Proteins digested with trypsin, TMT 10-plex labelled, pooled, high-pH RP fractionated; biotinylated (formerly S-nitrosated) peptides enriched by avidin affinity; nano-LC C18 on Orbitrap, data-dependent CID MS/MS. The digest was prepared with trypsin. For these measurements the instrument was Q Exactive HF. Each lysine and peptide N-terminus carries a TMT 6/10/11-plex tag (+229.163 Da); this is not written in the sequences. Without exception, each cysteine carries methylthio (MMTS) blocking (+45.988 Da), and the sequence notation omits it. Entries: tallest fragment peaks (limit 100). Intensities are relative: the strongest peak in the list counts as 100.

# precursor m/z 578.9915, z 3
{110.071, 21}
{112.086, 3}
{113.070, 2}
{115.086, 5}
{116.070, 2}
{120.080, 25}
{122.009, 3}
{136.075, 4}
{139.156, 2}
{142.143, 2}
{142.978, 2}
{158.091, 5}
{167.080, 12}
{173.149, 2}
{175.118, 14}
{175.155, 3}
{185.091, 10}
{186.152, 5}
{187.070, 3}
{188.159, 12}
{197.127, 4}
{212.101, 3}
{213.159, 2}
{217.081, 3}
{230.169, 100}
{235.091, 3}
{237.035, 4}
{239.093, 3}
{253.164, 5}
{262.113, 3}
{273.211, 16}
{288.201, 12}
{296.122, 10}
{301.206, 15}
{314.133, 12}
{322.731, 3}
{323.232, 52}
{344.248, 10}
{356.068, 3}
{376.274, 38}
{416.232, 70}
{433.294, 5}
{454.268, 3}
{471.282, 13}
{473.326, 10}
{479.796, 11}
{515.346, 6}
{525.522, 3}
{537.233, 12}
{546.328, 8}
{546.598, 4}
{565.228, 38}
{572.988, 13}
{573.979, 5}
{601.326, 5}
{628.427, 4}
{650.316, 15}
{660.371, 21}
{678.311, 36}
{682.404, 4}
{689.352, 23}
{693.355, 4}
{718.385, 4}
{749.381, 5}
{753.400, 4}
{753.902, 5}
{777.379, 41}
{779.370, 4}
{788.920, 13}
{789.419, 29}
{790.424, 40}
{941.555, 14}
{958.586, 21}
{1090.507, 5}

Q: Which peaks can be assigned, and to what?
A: 112.086 (imm(R-NH3)), 167.080 (int PS-H2O), 185.091 (int PS), 197.127 (int VP), 213.159 (int LV), 217.081 (int SE), 230.169 (whole tag), 273.211 (a1), 296.122 (int PSE-H2O), 301.206 (b1), 314.133 (int PSE), 323.232 (y3^2+), 376.274 (y1), 416.232 (b2), 471.282 (y6-NH3^2+), 479.796 (y6^2+), 515.346 (y2-NH3), 537.233 (a3), 565.228 (b3), 572.988 (parent-H2O^3+), 628.427 (y3-NH3), 650.316 (a4), 660.371 (y9^2+), 678.311 (b4), 749.381 (a5), 777.379 (b5), 941.555 (y6-NH3), 958.586 (y6), 1090.507 (b8)

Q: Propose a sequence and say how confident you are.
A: ADCLVPSEIRK
Conf.: 99%

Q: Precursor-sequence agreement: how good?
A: The calculated m/z equals 578.9931; accordingly, the error equals -2.7 ppm.

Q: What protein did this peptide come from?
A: Septin-5 (Septin5, Q9Z2Q6, Mus musculus), residues 191 to 201; the same sequence is also encoded elsewhere (other genes: 3).

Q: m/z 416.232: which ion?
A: The m/z 416.232 peak is b2, meaning the first 2 residues (AD), charge 1+.

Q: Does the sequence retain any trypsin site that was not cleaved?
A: Missed sites: 1, after R10.